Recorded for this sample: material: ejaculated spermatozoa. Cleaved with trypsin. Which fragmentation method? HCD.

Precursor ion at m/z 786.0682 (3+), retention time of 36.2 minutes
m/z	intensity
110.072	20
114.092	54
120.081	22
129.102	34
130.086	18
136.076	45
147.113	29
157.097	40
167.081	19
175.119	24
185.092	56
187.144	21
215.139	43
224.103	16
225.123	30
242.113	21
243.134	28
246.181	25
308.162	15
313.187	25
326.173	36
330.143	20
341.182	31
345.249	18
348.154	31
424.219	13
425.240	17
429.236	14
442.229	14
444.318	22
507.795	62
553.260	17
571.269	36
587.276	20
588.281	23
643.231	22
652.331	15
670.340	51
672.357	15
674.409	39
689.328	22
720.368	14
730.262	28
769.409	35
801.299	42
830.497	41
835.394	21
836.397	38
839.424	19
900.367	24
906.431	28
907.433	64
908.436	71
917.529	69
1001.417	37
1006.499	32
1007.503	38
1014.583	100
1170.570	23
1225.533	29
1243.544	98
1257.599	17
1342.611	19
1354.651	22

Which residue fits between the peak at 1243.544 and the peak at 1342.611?
The residue mass of valine (V) is 99.068, which matches the gap of 99.067.

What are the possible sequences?
* (+42.01)-VTTVASHTSDSDVPSGVTEVVVK, probability 99%

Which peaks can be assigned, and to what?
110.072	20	Imm-H
114.092	54	a1+
120.081	22	unassigned
129.102	34	y1-H2O+
130.086	18	y1-NH3+
136.076	45	unassigned
147.113	29	y1+
157.097	40	internal GV
167.081	19	internal PS-H2O
175.119	24	unassigned
185.092	56	internal PS
187.144	21	unassigned
215.139	43	a2+
224.103	16	internal PSG-H2O
225.123	30	b2-H2O+
242.113	21	internal PSG
243.134	28	b2+
246.181	25	y2+
308.162	15	unassigned
313.187	25	unassigned
326.173	36	b3-H2O+
330.143	20	unassigned
341.182	31	internal VPSG
345.249	18	y3+
348.154	31	unassigned
424.219	13	unassigned
425.240	17	b4-H2O+
429.236	14	internal VTEV
442.229	14	internal PSGVT
444.318	22	y4+
507.795	62	y10++
553.260	17	unassigned
571.269	36	internal PSGVTE
587.276	20	unassigned
588.281	23	unassigned
643.231	22	unassigned
652.331	15	unassigned
670.340	51	unassigned
672.357	15	unassigned
674.409	39	y6+
689.328	22	unassigned
720.368	14	b7-H2O+
730.262	28	unassigned
769.409	35	unassigned
801.299	42	unassigned
830.497	41	y8+
835.394	21	unassigned
836.397	38	unassigned
839.424	19	b8+
900.367	24	unassigned
906.431	28	unassigned
907.433	64	unassigned
908.436	71	unassigned
917.529	69	y9+
1001.417	37	unassigned
1006.499	32	unassigned
1007.503	38	unassigned
1014.583	100	y10+
1170.570	23	unassigned
1225.533	29	b12-H2O+
1243.544	98	b12+
1257.599	17	unassigned
1342.611	19	b13+
1354.651	22	unassigned

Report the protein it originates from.
Clusterin (CLU, P10909), residues 386 to 408.